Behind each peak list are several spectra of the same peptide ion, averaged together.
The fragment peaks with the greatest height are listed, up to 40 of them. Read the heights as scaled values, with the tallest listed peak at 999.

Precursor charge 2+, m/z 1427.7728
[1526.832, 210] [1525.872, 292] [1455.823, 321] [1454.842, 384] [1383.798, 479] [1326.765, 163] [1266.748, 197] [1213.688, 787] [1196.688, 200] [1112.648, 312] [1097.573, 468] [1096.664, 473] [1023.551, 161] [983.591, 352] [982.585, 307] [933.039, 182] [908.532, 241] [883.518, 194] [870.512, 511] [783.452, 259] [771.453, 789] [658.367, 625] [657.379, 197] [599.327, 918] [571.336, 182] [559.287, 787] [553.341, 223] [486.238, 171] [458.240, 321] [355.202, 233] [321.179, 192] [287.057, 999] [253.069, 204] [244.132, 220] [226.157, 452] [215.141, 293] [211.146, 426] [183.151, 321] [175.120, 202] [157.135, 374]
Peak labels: y11 at 1213.688, y5 at 559.287, y8 at 870.512, y13 at 1383.798, b2 at 211.146, y14 at 1454.842, y9 at 983.591, a2 at 183.151, y14 isotope at 1455.823, y4 at 458.240, y10 at 1112.648, int(IT) at 215.141, y15 at 1525.872, y3 at 321.179, y12 at 1326.765
Shortlist: {"PLIQYVVNEC[Carbamidomethyl]IAAGITEIVLVTHSSK": "confident, 99%"}
Elemental formula: C128H212N32O39S | Matched intensity: 41% | Bond coverage: 12 of 25 | Protein match: UTP--glucose-1-phosphate uridylyltransferase (galU, P0AEP3) | Taxon: Escherichia coli

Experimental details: This one is from Escherichia coli. Fragmentation mode: HCD.